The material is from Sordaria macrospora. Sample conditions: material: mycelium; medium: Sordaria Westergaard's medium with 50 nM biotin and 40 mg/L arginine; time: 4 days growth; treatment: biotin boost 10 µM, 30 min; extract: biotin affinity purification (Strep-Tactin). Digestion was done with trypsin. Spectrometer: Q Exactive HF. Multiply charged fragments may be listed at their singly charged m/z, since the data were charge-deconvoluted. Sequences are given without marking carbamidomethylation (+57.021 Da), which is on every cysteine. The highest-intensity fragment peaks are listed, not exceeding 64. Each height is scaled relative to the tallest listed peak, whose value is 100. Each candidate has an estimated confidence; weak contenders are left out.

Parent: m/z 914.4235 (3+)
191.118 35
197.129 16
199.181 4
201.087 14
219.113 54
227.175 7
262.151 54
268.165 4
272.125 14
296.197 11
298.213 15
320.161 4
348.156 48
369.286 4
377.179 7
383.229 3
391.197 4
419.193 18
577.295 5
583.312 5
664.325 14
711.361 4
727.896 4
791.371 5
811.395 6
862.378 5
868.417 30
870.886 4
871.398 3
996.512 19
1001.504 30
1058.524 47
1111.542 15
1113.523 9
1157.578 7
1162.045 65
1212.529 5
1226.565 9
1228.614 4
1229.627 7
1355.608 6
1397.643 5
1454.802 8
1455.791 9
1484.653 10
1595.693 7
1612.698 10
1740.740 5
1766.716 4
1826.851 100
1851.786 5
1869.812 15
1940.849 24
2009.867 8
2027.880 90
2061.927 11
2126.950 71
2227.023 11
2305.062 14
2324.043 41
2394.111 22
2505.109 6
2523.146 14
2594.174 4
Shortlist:
1. FAEAPVVSAEQQEEDDKGFSTVDSR - 0.99
Molecular formula: C116H177N31O46 | Theoretical neutral mass: 2740.2464 Da | Mass error: +0.8 ppm | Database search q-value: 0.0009 | Protein match: Eukaryotic translation initiation factor 3 subunit C (NIP1, A0A8S8ZJD4) | Species: Sordaria macrospora | Precursor neutral mass: 2740.249 Da | Residues whose order the peaks leave open: T21-V22, S24-R25
Peak labels:
191.12: a2
197.13: int(PV)
201.09: int(AE)
219.11: b2
262.15: y2
268.17: int(APV)
272.13: int(AEA)
296.20: int(PVV)
320.16: a3
348.16: b3
377.18: y3
383.23: int(PVVS)
391.20: a4
419.19: b4
577.30: y5
583.31: int(PVVSAE)
664.33: y6
811.40: y7
862.38: y15-17^2
868.42: y8
870.89: y15^2
996.51: y9
1001.50: b10
1111.54: y10
1113.52: y20^2
1162.05: y21^2
1226.57: y11
1355.61: y12
1484.65: y13
1595.69: y14-17
1612.70: y14
1851.79: y16-18
1869.81: y16
1940.85: y17
2009.87: y18-18
2027.88: y18
2126.95: y19
2305.06: y21-18
2394.11: y22
2523.15: y23
2594.17: y24